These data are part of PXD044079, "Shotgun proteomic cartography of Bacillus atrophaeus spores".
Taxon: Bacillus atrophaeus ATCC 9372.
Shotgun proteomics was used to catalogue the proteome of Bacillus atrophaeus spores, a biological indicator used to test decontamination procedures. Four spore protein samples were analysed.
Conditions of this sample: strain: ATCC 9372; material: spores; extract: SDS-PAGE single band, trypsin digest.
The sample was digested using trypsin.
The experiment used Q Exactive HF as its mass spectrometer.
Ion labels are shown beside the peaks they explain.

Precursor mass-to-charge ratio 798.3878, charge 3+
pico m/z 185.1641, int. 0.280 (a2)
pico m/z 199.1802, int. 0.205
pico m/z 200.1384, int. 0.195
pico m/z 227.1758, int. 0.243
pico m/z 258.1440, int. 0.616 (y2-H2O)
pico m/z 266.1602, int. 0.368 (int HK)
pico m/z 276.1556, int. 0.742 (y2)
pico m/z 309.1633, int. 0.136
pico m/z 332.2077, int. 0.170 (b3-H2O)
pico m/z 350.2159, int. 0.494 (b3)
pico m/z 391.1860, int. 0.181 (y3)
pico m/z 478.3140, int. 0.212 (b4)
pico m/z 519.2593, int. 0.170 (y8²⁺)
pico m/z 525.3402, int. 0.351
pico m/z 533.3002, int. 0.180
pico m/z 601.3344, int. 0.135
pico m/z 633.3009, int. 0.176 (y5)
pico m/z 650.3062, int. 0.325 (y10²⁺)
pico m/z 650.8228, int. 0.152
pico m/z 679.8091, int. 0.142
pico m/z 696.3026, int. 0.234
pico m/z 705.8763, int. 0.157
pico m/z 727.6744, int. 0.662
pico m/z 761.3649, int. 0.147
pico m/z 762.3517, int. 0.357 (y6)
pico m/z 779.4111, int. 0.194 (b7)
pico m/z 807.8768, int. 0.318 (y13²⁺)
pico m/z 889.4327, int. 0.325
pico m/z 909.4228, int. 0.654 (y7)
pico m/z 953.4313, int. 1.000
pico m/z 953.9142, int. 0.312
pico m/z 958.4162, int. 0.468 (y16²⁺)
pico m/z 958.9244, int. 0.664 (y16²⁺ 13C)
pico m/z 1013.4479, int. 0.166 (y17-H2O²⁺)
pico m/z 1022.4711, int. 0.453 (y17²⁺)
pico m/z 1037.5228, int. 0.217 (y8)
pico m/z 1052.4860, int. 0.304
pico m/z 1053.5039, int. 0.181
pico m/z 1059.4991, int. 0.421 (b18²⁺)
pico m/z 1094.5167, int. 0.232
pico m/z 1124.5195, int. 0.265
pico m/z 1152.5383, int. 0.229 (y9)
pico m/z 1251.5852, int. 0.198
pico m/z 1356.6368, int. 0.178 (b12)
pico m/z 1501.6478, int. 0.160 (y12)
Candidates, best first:
1. LVHKGEDLSDFDKFEELDEK (99%)
PTMs: none; Molecular formula: C106H161N25O38; Theoretical neutral mass: 2392.1434 Da; Intensity explained: 59%; Backbone bonds with an ion: 12 of 19; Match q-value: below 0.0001; Protein match: Serine--tRNA ligase (serS, A0ABM5M3A6); Species: Bacillus atrophaeus; Neutral mass: 2392.142 Da; Residues the ladder does not order: L1-H3, G5-D7, S9-D10, E16-L17, E19-K20